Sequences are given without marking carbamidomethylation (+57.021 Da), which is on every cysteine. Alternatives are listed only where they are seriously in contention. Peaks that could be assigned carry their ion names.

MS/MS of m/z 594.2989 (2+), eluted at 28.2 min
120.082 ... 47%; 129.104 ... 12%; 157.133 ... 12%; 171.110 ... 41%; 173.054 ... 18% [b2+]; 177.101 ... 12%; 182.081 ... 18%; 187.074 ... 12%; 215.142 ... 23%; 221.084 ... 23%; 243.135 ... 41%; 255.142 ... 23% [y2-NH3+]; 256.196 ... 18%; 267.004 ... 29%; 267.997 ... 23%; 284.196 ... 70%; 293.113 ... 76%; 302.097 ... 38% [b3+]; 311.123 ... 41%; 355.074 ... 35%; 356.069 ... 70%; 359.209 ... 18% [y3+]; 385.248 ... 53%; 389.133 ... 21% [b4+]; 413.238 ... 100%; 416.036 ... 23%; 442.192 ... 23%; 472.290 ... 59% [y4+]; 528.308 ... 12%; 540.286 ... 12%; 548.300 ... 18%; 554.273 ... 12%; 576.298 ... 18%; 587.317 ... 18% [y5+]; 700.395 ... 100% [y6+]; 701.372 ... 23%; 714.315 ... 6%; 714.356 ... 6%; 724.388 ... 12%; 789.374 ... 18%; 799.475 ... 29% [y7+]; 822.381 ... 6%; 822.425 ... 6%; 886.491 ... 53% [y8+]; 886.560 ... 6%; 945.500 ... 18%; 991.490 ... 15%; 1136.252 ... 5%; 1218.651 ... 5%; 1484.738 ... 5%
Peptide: DGESVLDLSPR (prob. 0.99)
Theoretical neutral mass: 1186.5830 Da
Share of listed intensity explained: 27%
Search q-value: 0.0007
Protein match: Malic enzyme (LOC101510396, A0A1S2YE45)
Residues: 10-20
Precursor neutral mass: 1186.583 Da
Order not fixed by the main ion series: D1-G2, S9-R11

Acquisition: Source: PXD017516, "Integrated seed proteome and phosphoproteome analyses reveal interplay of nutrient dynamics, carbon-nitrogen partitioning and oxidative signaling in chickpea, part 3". Sample organism: Cicer arietinum. Sample conditions: material: seed; extract: TiO2 phosphopeptide enrichment. Cleaved with trypsin. The data come from TripleTOF 6600.